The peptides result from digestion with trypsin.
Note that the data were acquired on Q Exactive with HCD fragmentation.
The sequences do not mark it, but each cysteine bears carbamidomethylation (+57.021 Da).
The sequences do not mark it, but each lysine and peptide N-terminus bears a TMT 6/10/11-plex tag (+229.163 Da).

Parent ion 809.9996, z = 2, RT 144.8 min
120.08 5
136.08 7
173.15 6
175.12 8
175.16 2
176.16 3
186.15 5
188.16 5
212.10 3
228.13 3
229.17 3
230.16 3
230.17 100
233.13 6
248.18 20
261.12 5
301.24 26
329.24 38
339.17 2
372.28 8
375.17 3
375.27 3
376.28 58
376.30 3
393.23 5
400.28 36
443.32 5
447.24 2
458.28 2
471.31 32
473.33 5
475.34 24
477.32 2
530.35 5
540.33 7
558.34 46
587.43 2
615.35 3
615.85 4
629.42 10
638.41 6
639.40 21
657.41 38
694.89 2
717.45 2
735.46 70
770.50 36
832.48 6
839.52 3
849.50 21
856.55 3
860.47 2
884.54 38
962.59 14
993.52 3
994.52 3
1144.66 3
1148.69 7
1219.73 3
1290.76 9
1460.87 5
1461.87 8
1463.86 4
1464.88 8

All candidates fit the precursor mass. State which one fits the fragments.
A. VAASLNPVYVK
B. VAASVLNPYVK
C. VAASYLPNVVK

VAASVLNPYVK, choice B.

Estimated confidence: 99%
Labelled peaks:
  136.08 immonium Y
  212.10 int. NP
  228.13 int. LN
  230.17 whole tag
  233.13 int. PY-CO
  261.12 int. PY
  301.24 a1+
  329.24 b1+
  372.28 a2+
  375.17 int. NPY
  376.28 y1+
  400.28 b2+
  443.32 a3+
  471.31 b3+
  475.34 y2+
  530.35 a4+
  540.33 b4-H2O+
  558.34 b4+
  629.42 a5+
  638.41 y3+
  639.40 b5-H2O+
  657.41 b5+
  717.45 y4-H2O+
  735.46 y4+
  770.50 b6+
  832.48 y5-NH3+
  849.50 y5+
  856.55 a7+
  884.54 b7+
  962.59 y6+
  1144.66 b9+
  1148.69 y8+
  1219.73 y9+
  1290.76 y10+